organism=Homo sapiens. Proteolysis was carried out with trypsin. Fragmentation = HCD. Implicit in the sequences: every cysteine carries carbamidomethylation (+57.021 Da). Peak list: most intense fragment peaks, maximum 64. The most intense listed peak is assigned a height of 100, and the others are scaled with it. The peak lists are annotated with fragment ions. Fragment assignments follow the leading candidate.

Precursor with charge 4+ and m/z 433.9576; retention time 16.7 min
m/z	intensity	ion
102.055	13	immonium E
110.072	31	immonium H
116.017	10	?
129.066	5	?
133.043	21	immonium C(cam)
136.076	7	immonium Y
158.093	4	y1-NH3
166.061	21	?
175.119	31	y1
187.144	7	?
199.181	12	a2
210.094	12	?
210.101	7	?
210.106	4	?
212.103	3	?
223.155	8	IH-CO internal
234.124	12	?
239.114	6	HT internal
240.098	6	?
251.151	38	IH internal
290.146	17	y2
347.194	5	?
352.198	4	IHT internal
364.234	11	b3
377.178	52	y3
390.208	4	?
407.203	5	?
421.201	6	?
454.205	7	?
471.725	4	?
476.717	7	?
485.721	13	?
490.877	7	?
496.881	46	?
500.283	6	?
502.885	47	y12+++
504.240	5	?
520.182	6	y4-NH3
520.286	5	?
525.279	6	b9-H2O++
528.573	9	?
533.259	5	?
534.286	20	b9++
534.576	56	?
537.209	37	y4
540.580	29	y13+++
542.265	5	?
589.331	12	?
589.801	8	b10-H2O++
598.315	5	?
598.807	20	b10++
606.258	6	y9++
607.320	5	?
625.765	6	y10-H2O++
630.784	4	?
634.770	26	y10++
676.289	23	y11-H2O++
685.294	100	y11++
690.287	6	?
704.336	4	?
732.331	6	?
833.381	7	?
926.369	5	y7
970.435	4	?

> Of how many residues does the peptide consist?
Its length is 14 residues.

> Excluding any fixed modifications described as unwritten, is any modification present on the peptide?
No, there is none to report.

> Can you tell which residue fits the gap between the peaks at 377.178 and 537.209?
A difference of 160.031 is observed; it matches cysteine (C) with carbamidomethylation, residue mass 160.031.

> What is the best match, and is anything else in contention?
IIHTGERPYECSDR (0.99)

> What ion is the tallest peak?
Ion y11++ is the peak at m/z 685.294: the last 11 residues (TGERPYECSDR), charge 2+.

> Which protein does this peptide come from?
Zinc finger protein 551 (ZNF551, Q7Z340), residues 299 to 312.

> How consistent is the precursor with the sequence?
By calculation the m/z is 433.9572, which means an error of +0.8 ppm.

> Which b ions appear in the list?
b3, b9 and b10.